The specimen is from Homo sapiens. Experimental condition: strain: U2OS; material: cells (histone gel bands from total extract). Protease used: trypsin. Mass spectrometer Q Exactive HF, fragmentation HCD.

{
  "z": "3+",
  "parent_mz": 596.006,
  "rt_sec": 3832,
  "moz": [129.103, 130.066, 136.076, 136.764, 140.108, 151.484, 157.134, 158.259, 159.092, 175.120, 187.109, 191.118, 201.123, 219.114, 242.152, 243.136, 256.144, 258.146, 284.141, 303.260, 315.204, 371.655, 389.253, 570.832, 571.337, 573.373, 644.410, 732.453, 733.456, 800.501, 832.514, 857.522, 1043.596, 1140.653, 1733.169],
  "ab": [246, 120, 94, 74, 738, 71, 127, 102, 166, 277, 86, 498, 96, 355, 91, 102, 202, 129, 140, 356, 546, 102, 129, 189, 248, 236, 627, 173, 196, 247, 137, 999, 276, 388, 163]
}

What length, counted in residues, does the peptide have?
17 residues long.

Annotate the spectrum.
y(1) 175.120
y(3) 389.253
y(4) 573.373
y(5) 644.410
y(7) 800.501
y(8) 857.522
y(9) 1043.596
y(10) 1140.653
y(10)^2+ 570.832
b(2) 219.114
a(2) 191.118
internal VS 187.109
internal SL 201.123
internal LGA 242.152
internal PW-28 256.144
internal SLG 258.146
internal PW 284.141
immonium W 159.092
y(10)^2+ iso1 571.337

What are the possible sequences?
1) AFVSLGAPWGGVAK[Propionyl]TLR [90%]

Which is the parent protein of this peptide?
Lysosomal phospholipase A and acyltransferase (PLA2G15, Q8NCC3), residues 222 to 238.

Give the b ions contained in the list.
b2.

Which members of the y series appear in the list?
y1, y3, y4, y5, y7, y8, y9 and y10.